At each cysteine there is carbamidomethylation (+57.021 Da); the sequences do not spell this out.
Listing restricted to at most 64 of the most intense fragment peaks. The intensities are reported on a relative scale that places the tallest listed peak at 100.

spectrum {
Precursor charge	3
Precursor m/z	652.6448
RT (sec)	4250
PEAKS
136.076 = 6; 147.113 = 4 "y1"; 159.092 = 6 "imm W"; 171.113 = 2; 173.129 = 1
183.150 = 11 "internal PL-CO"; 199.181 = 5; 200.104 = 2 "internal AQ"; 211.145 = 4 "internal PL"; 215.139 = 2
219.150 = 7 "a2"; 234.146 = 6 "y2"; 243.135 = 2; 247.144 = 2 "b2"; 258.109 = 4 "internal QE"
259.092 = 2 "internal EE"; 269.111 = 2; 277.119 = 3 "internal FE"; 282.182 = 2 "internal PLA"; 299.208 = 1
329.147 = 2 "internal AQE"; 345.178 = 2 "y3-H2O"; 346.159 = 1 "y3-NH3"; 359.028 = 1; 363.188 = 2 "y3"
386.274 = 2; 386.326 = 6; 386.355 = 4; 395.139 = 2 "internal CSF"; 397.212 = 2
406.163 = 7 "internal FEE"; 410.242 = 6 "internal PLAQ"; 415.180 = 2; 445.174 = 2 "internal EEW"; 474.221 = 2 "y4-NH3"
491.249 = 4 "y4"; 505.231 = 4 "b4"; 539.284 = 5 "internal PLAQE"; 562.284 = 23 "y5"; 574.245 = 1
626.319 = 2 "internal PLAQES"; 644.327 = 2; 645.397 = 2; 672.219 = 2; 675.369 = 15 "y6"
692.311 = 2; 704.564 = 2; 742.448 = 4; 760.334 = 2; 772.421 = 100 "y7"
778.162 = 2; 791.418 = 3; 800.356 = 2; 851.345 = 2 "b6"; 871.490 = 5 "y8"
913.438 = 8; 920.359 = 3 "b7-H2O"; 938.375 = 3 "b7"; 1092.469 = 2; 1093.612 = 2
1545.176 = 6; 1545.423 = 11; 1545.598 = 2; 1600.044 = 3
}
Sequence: VFEEWCSFVPLAQESK - 0.99
Molecular formula: C90H130N20O27S
Theoretical neutral mass: 1954.9135 Da
Mass error: -0.5 ppm
Intensity explained: 72%
Backbone bonds with an ion: 12 of 15
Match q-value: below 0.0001
Protein match: Methyl-accepting chemotaxis protein (FUT82_16140, A0A0B7GWI5)
Protein positions: 152-167
Precursor neutral mass: 1954.913 Da
Residues the ladder does not order: V1-F2, W5-C6

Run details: Sample details: organism: Treponema phagedenis; material: cell pellet. Enzymatic digestion was performed using trypsin. Measurements were performed with Q Exactive as the instrument.